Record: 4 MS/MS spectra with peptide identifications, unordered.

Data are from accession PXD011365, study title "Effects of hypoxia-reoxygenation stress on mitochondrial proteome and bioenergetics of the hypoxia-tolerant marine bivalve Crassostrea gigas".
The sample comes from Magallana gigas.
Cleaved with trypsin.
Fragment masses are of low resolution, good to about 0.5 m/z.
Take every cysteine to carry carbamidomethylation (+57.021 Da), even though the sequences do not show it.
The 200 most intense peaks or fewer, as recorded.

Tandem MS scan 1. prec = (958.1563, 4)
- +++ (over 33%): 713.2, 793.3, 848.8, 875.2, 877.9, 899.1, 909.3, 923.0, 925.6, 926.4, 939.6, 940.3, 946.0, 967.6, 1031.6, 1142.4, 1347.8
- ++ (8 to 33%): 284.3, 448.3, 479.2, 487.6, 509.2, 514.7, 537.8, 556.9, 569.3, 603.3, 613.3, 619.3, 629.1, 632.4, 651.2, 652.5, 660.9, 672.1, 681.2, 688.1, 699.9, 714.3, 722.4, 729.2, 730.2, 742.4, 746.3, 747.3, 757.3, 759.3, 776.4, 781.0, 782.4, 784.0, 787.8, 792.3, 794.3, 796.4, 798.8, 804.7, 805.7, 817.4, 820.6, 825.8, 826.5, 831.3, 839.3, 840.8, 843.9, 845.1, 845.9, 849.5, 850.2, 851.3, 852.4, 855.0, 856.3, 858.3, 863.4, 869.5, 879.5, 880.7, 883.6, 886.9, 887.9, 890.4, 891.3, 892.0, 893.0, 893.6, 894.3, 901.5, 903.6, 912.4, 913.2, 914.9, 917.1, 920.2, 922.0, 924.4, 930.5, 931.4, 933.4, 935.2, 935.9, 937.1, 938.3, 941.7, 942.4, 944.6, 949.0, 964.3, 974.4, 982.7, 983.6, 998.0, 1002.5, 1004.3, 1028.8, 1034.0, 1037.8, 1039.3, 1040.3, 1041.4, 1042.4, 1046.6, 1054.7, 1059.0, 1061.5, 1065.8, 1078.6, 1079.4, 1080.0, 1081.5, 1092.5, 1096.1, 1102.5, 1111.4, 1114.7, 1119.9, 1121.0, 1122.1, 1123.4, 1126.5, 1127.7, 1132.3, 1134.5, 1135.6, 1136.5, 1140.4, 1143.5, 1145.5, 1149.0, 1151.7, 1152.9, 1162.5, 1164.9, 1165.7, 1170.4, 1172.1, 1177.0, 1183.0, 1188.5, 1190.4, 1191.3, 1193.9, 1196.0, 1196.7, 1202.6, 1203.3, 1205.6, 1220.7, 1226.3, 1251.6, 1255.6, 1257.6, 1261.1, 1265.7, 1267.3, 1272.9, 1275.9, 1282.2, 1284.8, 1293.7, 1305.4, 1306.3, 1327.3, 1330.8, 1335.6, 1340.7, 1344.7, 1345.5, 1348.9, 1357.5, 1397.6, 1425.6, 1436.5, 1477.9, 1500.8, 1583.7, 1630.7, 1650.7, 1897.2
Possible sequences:
#1 AAPPADQAAMDTQEGEGQQPADPQPADPAVEEQGM(ox)EH (90%)
Error: -4.0 ppm
Annotation:
| m/z | ion |
|---|---|
| 746.3 | y6 |
| 875.2 | y7 |
| 974.4 | y8 |
| 1142.4 | y10 |
| 1257.6 | y11 |
| 1425.6 | y13 |
| 713.2 | y13^2 |
| 1650.7 | y15 |
| 825.8 | y15^2 |
| 967.6 | y18^2 |
| 1031.6 | y19^2 |
| 1188.5 | y22^2 |
| 1345.5 | y25^2 |
| 651.2 | b7 |
| 722.4 | b8 |
| 793.3 | b9 |
| 924.4 | b10 |
| 1039.3 | b11 |
| 1140.4 | b12 |
| 1397.6 | b14 |
| 1583.7 | b16 |
| 949.0 | b19^2 |
| 1344.7 | b27^2 |
| 747.3 | y6+i |
| 794.3 | b9+i |
| 1143.5 | y10+i |

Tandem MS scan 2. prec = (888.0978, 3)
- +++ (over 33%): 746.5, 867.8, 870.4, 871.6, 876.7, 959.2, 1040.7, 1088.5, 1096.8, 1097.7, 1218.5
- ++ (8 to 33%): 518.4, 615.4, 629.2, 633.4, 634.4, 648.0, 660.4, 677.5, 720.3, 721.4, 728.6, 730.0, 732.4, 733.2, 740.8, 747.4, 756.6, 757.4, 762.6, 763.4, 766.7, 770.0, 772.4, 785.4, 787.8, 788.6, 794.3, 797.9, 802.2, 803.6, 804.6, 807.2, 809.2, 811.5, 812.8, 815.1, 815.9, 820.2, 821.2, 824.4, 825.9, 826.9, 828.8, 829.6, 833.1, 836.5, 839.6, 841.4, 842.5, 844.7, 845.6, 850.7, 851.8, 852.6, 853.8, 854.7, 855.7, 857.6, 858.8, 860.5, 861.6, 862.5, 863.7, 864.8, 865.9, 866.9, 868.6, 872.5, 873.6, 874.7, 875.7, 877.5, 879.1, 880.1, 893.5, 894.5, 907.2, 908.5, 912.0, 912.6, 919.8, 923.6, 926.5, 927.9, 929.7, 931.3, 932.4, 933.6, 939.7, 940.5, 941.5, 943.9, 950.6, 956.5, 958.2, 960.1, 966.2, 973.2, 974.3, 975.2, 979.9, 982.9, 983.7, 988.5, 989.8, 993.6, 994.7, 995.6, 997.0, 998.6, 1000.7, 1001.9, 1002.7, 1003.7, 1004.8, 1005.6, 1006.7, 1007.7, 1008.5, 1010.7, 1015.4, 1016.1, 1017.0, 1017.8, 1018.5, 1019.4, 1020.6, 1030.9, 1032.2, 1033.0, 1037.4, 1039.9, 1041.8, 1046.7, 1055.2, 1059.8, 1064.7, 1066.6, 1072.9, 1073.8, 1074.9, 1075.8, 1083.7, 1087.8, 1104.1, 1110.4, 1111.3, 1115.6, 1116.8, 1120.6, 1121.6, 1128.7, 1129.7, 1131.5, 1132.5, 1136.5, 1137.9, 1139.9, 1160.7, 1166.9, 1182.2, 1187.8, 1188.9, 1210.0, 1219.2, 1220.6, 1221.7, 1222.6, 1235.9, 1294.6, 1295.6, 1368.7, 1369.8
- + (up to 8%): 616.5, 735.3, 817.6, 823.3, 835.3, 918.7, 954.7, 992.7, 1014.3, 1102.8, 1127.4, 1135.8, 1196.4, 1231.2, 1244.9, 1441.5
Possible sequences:
#1 SIKDTDDDQLYFTNIFLDETLR (99%)
Error: -3.5 ppm
Annotation:
| m/z | ion |
|---|---|
| 518.4 | y4 |
| 633.4 | y5 |
| 746.5 | y6 |
| 893.5 | y7 |
| 1006.7 | y8 |
| 1120.6 | y9 |
| 1221.7 | y10 |
| 766.7 | y12^2 |
| 823.3 | y13^2 |
| 660.4 | b6 |
| 1018.5 | b9 |
| 1131.5 | b10 |
| 1294.6 | b11 |
| 648.0 | b11^2 |
| 1441.5 | b12 |
| 959.2 | b16^2 |
| 1137.9 | b19^2 |
| 1244.9 | b21^2 |
| 1102.8 | y9-H2O |
| 634.4 | y5+i |
| 747.4 | y6+i |
| 1019.4 | b9+i |
| 1121.6 | y9+i |
| 1132.5 | b10+i |
| 1222.6 | y10+i |
| 1295.6 | b11+i |

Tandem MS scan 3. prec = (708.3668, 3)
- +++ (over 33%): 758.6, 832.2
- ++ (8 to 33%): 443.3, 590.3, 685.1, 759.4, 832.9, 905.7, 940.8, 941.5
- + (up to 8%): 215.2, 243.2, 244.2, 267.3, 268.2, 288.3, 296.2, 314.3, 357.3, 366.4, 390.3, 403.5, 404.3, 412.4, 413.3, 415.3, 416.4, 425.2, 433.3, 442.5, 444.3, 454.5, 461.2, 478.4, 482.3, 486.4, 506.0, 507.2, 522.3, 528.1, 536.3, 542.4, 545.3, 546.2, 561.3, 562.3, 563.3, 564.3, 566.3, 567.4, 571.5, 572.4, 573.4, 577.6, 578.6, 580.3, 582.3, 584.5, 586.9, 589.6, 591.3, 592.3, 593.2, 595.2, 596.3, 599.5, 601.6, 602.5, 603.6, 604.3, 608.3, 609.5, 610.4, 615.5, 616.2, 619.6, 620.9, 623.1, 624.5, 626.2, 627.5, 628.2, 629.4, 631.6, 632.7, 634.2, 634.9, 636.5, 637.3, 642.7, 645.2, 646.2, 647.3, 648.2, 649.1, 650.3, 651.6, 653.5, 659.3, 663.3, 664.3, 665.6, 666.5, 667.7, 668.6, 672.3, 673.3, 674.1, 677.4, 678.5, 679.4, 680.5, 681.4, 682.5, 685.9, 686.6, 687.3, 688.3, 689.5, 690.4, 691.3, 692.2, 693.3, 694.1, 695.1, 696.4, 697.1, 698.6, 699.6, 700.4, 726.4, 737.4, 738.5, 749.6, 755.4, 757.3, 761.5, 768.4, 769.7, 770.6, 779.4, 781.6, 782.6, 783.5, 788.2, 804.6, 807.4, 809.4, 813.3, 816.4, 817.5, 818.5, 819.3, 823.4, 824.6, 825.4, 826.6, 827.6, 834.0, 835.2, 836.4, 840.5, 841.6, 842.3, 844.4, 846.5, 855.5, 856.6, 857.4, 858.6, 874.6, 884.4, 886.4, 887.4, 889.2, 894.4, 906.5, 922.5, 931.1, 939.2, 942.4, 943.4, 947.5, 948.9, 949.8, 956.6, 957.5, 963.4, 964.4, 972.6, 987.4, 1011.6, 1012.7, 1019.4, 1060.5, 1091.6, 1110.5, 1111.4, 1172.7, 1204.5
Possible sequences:
#1 ELAFFFPDYVAPPAEGKPK (99%)
Error: +0.5 ppm
Annotation:
| m/z | ion |
|---|---|
| 823.4 | y8 |
| 636.5 | y12^2 |
| 685.1 | y13^2 |
| 758.6 | y14^2 |
| 832.2 | y15^2 |
| 905.7 | y16^2 |
| 699.6 | b12^2 |
| 443.3 | b4-H2O |
| 590.3 | b5-H2O |
| 737.4 | b6-H2O |
| 690.4 | b12-H2O^2 |
| 940.8 | b17^2 or y17^2 |
| 444.3 | b4-H2O+i |
| 591.3 | b5-H2O+i |
| 738.5 | b6-H2O+i |
| 824.6 | y8+i |

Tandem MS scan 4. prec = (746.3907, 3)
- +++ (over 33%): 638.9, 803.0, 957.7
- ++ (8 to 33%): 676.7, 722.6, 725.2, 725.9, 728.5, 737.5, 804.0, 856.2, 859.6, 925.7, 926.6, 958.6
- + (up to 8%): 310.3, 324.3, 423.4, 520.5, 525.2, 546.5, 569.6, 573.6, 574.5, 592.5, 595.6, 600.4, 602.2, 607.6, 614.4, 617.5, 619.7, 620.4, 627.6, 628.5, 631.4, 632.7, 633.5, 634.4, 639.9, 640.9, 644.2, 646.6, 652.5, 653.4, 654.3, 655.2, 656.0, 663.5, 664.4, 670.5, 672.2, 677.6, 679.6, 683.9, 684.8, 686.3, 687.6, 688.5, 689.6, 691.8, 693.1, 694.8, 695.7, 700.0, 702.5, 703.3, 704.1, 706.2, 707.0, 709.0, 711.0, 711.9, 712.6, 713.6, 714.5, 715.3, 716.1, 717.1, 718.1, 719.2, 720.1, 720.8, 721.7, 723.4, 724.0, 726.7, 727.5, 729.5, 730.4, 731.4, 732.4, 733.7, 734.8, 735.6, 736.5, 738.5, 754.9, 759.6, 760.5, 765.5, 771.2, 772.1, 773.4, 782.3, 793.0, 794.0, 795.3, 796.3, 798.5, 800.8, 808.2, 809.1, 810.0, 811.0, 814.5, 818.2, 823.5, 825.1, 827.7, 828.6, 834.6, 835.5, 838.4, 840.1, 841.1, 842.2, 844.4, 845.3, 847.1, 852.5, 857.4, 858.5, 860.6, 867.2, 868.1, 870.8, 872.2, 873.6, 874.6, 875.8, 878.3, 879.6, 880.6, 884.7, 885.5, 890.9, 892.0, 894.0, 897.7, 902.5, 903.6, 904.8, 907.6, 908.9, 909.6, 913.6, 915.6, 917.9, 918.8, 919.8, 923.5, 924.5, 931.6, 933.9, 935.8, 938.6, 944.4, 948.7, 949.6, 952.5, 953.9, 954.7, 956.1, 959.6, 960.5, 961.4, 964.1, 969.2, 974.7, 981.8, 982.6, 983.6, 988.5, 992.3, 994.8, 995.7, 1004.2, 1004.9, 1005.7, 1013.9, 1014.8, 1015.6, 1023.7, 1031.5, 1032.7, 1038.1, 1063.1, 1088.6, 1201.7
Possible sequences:
#1 IPIPVLPGM(ox)PM(ox)SNHGNYIVR (99%)
Error: +0.3 ppm
Annotation:
| m/z | ion |
|---|---|
| 858.5 | y7 |
| 725.9 | y12^2 |
| 803.0 | y14^2 |
| 859.6 | y15^2 |
| 957.7 | y17^2 |
| 638.9 | y17^3 |
| 676.7 | y18^3 |
| 324.3 | b3 |
| 925.7 | b17^2 |